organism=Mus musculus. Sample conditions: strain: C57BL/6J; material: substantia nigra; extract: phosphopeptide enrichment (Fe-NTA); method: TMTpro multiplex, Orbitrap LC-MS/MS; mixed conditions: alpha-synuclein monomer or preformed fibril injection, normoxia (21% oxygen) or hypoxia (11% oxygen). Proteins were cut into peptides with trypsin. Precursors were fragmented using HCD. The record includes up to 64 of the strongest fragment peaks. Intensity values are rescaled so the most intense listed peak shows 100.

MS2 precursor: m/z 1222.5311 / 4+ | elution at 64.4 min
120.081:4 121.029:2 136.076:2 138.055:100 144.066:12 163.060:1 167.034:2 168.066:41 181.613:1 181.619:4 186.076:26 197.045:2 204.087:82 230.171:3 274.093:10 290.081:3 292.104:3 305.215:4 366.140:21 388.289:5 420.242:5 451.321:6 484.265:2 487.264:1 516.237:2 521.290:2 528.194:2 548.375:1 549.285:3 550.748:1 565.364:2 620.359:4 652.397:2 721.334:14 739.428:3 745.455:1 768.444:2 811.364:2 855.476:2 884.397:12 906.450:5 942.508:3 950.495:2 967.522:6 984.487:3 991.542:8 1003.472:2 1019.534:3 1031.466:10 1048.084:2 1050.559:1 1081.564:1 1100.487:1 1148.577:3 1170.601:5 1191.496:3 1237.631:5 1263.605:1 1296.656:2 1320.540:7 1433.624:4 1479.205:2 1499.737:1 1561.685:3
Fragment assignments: -
First choice: none found